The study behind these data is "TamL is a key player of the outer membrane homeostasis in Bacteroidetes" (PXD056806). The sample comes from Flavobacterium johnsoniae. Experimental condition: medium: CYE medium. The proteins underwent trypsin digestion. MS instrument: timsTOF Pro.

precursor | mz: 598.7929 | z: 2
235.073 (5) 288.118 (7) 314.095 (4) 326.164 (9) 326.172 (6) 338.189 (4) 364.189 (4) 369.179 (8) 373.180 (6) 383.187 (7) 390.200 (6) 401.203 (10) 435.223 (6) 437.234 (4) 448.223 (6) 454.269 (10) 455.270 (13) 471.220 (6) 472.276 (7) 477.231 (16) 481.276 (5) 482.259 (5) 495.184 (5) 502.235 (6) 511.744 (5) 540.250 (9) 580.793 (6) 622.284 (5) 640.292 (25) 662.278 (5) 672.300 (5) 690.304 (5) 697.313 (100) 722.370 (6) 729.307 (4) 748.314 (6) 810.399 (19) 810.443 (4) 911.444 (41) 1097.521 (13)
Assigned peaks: y(3) (390.200), y(4) (477.231), y(5) (640.292), y(6) (697.313), y(7) (810.399), y(8) (911.444), y(10) (1097.521), y(5)-H2O (622.284), y(9)-H2O++ (511.744), y(10)-H2O++ (540.250), b(4)-H2O (369.179), b(5)-H2O (482.259), GQ[+0.9840]T internal (288.118), GQ[+0.9840]TL internal (401.203), TLGY internal (435.223)
Peptide matches:
  VGQ[+0.9840]TLGYSNEK | probable, 95%
Modified residues: deamidation on Q3
Theoretical neutral mass: 1195.5721 Da
Error: -0.7 ppm
Cleavages seen: 7 of 10
Species: Flavobacterium johnsoniae
Order not fixed by the main ion series: G2-Q3, N9-K11